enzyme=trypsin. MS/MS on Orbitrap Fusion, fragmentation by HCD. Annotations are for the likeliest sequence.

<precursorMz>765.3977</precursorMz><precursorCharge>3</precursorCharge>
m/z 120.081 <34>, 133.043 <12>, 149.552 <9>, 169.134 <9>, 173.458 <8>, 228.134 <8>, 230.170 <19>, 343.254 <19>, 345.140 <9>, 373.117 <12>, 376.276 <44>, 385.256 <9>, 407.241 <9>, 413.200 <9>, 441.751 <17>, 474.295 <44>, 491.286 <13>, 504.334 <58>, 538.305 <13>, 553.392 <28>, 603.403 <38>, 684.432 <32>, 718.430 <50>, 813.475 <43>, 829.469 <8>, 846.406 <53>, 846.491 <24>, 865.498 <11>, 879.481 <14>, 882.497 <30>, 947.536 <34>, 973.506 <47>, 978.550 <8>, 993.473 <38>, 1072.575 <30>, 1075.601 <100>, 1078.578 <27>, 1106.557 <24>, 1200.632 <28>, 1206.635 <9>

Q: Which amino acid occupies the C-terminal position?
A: Residue: lysine (K).

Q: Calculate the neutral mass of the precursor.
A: The calculation (m/z − 1.00728) × 3 returns 2293.171 Da.

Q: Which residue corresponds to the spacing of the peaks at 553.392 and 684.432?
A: Delta = 131.040; match: methionine (M) (residue mass 131.040).

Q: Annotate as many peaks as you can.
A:
y1 +K[TMT6plex] 376.276
y2 +Q 504.334
y3 +V 603.403
y4 +D 718.430
y5 +Q 846.491
y6 +T 947.536
b1 +[TMT6plex]-L 343.254
b3 +PL 553.392
b4 +M 684.432
b5 +E 813.475
b6 +C[Carbamidomethyl] 973.506
b7 +V 1072.575
b8 +Q 1200.632
y5-NH3 829.469
VQ internal 228.134
TQD internal 345.140
imm C(cam) 133.043
cleaved tag 230.170

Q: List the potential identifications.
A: [TMT6plex]-LPLMEC[Carbamidomethyl]VQM[Oxidation]TQDVQK[TMT6plex]
Estimated confidence: probable
Next best: none found